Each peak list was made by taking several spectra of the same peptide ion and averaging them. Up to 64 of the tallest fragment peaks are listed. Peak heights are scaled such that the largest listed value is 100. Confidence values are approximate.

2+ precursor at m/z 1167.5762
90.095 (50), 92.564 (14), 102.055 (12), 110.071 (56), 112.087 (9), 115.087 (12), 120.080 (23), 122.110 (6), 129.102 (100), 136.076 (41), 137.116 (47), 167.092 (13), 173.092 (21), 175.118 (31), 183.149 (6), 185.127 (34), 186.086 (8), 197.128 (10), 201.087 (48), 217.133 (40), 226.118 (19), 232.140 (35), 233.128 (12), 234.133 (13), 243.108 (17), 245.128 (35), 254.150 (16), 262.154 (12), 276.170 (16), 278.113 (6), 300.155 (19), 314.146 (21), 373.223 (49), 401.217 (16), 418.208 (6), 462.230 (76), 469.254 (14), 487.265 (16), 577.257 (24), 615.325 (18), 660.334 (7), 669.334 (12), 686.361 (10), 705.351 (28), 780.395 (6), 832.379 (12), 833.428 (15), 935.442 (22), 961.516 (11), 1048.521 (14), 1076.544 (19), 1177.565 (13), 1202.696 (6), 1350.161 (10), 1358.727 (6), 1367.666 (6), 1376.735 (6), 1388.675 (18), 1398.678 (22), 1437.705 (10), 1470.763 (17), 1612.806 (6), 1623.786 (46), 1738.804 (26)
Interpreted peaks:
175.12  y1 +R
232.14  y2 +G
462.23  y4 +TE
577.26  y5 +D
705.35  y6 +K
935.44  y8 +TE
1048.52  y9 +I
1177.57  y10 +E
1623.79  y14
243.11  b2 +NQ
314.15  b3 +A
102.06  imm E
112.09  imm R-NH3
120.08  imm F
Possible sequences:
* NQAFK(+8)NGEFIEITEKDTEGR 99%
Modifications: a heavy SILAC label on K5
Formula: C94[13C]6H156N26[15N]2O36
Bond coverage: 11 of 19
Protein: Alkyl hydroperoxide reductase C (ahpC, P0AE08)
Residues whose order the peaks leave open: N1-Q2, F4-N6, G7-I10, T13-E14, T17-E18

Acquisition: Taxonomy: Escherichia coli. Fragmentation | HCD.